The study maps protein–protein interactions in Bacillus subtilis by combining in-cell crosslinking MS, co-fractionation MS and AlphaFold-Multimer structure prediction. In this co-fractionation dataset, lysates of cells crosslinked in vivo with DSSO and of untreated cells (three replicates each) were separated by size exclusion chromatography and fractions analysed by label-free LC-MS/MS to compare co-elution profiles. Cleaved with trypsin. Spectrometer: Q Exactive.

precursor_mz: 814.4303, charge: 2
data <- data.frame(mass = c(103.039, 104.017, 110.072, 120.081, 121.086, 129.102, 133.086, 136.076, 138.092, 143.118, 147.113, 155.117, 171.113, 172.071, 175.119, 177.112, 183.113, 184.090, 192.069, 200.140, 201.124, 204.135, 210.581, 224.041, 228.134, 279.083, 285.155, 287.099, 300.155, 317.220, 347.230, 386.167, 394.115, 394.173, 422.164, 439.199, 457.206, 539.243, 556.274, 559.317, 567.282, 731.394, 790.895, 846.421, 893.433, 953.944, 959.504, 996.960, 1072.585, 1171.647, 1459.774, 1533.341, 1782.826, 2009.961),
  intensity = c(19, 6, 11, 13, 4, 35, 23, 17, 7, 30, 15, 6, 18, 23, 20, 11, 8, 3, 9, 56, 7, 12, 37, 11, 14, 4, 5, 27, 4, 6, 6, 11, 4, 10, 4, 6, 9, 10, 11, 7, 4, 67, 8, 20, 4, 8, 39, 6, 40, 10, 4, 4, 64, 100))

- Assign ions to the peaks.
  y7 731.394 | y10 1072.585 | y9 959.504 | y1-H2O 129.102 | a2 143.118 | internal NGD 287.099 | y8 846.421 | b2 171.113 | y1 147.113 | b6 556.274 | internal NGDV 386.167 | b6-NH3 539.243 | y11 1171.647 | b5 457.206 | y3 347.230 | b5-H2O 439.199 | b3 285.155

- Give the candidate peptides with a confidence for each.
  GINGDVIIDPSAETVK
Match probability: 99%
Also possible: none in contention

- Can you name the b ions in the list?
  b2, b3, b5 and b6.